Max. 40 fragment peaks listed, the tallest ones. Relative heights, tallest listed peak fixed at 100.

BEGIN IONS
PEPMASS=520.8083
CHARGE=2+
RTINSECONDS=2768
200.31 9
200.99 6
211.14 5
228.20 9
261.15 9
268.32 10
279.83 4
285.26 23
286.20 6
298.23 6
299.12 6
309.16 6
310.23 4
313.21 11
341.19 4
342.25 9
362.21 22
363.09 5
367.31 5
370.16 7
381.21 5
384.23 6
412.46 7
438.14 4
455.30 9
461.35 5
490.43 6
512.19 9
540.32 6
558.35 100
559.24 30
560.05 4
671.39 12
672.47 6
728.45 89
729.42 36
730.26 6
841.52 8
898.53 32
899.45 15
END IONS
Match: AAGLGLPVTGGK (99%)
Mods: none
Calculated monoisotopic mass: 1039.6026 Da
Share of listed intensity explained: 78%
Peptide ends: one end was not made by the enzyme
Residues whose order the peaks leave open: G10-K12
Annotated peaks: 261.15 is y(3), 362.21 is y(4), 461.35 is y(5), 558.35 is y(6), 279.83 is y(6)++, 671.39 is y(7), 728.45 is y(8), 841.52 is y(9), 898.53 is y(10), 313.21 is b(4), 370.16 is b(5), 540.32 is y(6)-H2O, 285.26 is a(4), 342.25 is a(5), 455.30 is a(6), 363.09 is y(4) M+1, 559.24 is y(6) M+1, 672.47 is y(7) M+1, 729.42 is y(8) M+1, 899.45 is y(10) M+1

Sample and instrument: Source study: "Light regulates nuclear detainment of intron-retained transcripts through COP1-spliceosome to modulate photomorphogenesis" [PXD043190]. Biological source: Arabidopsis thaliana. The study asks how light and the E3 ligase COP1 control intron retention and nuclear detainment of intron-retained transcripts through the spliceosome during Arabidopsis seedling photomorphogenesis. For this proteomics part, tagged dominant cop1-6 suppressor proteins (DCS1–DCS6) were immunoprecipitated from overexpression lines, and co-purified proteins were identified to define the DCS interactomes and their links to the spliceosome. Conditions of this sample: genotype: DCS6 overexpression (YFP tag); treatment: immunoprecipitation bait DCS6 (YFP tag). The digesting enzyme was trypsin. The instrument in this experiment was Orbitrap Fusion; ions were fragmented by HCD. Fragment masses are of low resolution, good to about 0.5 m/z.